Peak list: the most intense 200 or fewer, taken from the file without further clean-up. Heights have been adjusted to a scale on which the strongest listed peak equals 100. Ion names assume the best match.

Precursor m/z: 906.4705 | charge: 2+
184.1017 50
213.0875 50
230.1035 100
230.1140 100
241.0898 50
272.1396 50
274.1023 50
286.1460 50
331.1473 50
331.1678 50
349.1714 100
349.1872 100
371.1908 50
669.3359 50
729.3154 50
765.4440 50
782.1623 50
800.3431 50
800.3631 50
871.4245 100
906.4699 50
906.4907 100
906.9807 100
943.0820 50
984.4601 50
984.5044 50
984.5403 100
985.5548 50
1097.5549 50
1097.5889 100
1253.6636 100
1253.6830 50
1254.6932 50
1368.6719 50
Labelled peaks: b2-17 = 213.09, b2 = 230.11, internal ADS = 274.10, b3 = 331.17, y3 = 349.19, y7 = 729.32, y8 = 800.36, precursor^2 = 906.47, y10 = 984.50, y11 = 1097.55, y13 = 1253.66, y14 = 1368.67
Sequence: TQTLDGVIIAAHGADSSR
Conf.: very strong, 99%
Alternatives: none close
Chemical formula: C75H126N24O28 | Monoisotopic mass: 1810.9173 Da | Mass error: +5.0 ppm | Intensity explained: 34% | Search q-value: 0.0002 | Protein's organism: Chlamydomonas reinhardtii | Order not fixed by the main ion series: T1-Q2, G6-V7, I9-A10, H12-D15, S16-R18

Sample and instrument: Sampled organism(s): Chlamydomonas reinhardtii. Phosphoproteomics of Chlamydomonas reinhardtii wild type and phototropin mutant cells to find kinases in the phototropin signaling pathway. Cells were dark acclimated and then exposed to blue light. Protease for the digest: trypsin. Measurements were performed with TripleTOF 5600 as the instrument.